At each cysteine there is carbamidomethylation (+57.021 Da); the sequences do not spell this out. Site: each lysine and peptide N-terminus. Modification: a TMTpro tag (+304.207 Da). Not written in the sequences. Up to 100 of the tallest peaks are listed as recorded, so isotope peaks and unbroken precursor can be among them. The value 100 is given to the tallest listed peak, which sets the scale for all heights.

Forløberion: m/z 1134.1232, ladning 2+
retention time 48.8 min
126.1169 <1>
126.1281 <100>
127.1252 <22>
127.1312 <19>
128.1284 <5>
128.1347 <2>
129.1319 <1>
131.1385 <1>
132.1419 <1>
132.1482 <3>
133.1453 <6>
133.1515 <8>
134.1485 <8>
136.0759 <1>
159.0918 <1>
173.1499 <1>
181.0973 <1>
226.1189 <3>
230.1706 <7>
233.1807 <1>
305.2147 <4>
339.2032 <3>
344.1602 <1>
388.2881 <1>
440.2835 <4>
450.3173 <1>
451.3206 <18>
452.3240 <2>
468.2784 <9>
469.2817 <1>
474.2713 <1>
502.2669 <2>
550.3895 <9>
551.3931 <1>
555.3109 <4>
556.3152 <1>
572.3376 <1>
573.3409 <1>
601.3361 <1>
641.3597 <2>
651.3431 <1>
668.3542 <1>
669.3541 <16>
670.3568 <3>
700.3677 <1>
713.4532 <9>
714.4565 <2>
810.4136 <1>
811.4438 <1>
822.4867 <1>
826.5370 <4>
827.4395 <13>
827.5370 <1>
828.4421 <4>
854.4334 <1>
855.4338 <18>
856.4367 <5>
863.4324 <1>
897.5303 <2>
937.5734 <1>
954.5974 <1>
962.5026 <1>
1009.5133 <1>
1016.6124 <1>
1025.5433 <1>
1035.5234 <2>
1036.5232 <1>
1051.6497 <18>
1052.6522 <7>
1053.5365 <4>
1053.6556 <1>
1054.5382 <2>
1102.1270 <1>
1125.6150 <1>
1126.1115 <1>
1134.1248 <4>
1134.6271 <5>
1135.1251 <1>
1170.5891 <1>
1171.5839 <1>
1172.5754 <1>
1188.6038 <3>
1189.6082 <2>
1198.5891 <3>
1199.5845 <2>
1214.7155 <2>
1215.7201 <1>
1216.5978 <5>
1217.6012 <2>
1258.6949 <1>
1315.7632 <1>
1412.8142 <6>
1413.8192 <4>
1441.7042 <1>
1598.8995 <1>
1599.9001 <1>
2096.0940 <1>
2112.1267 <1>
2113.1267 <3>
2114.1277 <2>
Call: YSNWPTYPQLYVK [0.99]
Calculated mass: 2266.2283 Da
Error: +1.5 ppm
Backbone bonds with an ion: 12 of 12
Protein match: Glutaredoxin-3 (GLRX3, O76003)
Taxon: Homo sapiens
Precursor neutral mass: 2266.232 Da
Cleavage: one end was not made by the enzyme
Marked peaks: 126.1169: tag reporter, 126.1281: tag reporter, 127.1252: tag reporter, 127.1312: tag reporter, 128.1284: tag reporter, 128.1347: tag reporter, 129.1319: tag reporter, 131.1385: tag reporter, 132.1419: tag reporter, 132.1482: tag reporter, 133.1453: tag reporter, 133.1515: tag reporter, 134.1485: tag reporter, 136.0759: imm. Y, 159.0918: imm. W, 226.1189: int PQ, 305.2147: tag ion, 339.2032: int PQL, 440.2835: a1+, 451.3206: y1+, 452.3240: y1+ isotope, 468.2784: b1+, 469.2817: b1+ isotope, 502.2669: int YPQL, 550.3895: y2+, 551.3931: y2+ isotope, 555.3109: b2+, 556.3152: b2+ isotope, 601.3361: int PQLYV, 641.3597: a3+, 651.3431: b3-H2O+, 669.3541: b3+, 670.3568: b3+ isotope, 700.3677: int PTYPQL, 713.4532: y3+, 714.4565: y3+ isotope, 826.5370: y4+, 827.4395: a4+, 827.5370: y4+ isotope, 828.4421: a4+ isotope, 855.4338: b4+, 856.4367: b4+ isotope, 937.5734: y5-NH3+, 954.5974: y5+, 1025.5433: a6+, 1035.5234: b6-H2O+, 1036.5232: b6-H2O+ isotope, 1051.6497: y6+, 1052.6522: y6+ isotope, 1053.5365: b6+, 1053.6556: y6+ 2nd isotope, 1054.5382: b6+ isotope, 1125.6150: parent-NH3++, 1126.1115: parent-NH3++ isotope, 1134.1248: parent++, 1134.6271: parent++ isotope, 1135.1251: parent++ 2nd isotope, 1188.6038: a7+, 1189.6082: a7+ isotope, 1198.5891: b7-H2O+, 1199.5845: b7-H2O+ isotope, 1214.7155: y7+, 1215.7201: y7+ isotope, 1216.5978: b7+, 1217.6012: b7+ isotope, 1315.7632: y8+, 1412.8142: y9+, 1413.8192: y9+ isotope, 1441.7042: b9+, 1598.8995: y10+, 1599.9001: y10+ isotope

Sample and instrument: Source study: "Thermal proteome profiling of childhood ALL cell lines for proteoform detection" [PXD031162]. Organism(s): Homo sapiens. Protein digestion was performed with trypsin. The fragmentation method was HCD, and the measurements were made on Q Exactive HF.